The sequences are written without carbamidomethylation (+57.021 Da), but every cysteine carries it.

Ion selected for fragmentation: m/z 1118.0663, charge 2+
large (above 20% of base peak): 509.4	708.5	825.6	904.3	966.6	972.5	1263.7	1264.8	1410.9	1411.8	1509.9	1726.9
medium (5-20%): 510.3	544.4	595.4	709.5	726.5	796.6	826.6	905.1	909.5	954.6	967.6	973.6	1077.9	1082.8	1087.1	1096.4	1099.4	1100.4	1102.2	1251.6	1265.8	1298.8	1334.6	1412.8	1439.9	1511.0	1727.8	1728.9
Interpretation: [Gln->pyro-Glu]-QSTEPSIVM[Oxidation]PSIGLSAEPPAPK 90%
Formula: C98H159N23O34S
Intensity explained: 83%
Backbone bonds with an ion: 8 of 21
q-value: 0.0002
Protein: Microtubule-associated protein 2 (Map2, P20357)
Residues: 237-258
Protein's organism: Mus musculus
Precursor neutral mass: 2234.118 Da
Annotation: 509.4 = y5 | 510.3 = y5+i | 595.4 = b6-H2O | 708.5 = b7-H2O | 726.5 = b7 | 796.6 = y8 | 825.6 = b8 | 826.6 = b8+i | 904.3 = y18^2 | 909.5 = y9 | 954.6 = b9-H2O | 966.6 = y10 | 967.6 = y10+i | 972.5 = b9 | 973.6 = b9+i | 1251.6 = b12-H2O | 1263.7 = y13 | 1264.8 = y13+i | 1298.8 = a13 | 1410.9 = y14 | 1411.8 = y14+i | 1439.9 = b14 | 1509.9 = y15 | 1511.0 = y15+i | 1726.9 = b17 | 1727.8 = b17+i

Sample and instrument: The biological material was derived from Mus musculus. Sample details: run type: fraction series; material: brain; extract: whole proteome, in-gel tryptic digest; fraction: 2. Proteolytic enzyme: trypsin. Fragmentation: CID; instrument: LTQ Orbitrap. Fragment tolerance: 0.5 m/z.